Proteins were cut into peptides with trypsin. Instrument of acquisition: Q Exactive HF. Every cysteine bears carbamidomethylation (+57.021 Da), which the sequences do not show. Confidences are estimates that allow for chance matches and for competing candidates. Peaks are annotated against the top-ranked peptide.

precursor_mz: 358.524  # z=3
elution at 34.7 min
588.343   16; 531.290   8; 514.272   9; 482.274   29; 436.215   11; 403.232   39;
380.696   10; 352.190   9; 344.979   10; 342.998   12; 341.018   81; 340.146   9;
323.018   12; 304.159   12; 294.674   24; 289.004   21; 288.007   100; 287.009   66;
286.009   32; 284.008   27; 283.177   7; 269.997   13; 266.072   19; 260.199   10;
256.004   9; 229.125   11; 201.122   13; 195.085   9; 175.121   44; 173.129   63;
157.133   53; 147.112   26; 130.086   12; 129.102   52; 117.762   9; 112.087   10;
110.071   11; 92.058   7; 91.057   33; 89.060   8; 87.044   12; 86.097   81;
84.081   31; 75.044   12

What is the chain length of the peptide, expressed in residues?
Its length is 10 residues.

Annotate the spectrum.
84.081 immonium K-NH3, 86.097 immonium L/I, 112.087 immonium R-NH3, 157.133 a2, 175.121 y1, 294.674 y5++, 304.159 y2, 352.190 y6++, 380.696 y7++, 403.232 y3, 436.215 y8-H2O++, 588.343 y5

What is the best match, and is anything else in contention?
AIEGDGKVER
Estimated probability: 0.99
Other candidates: none close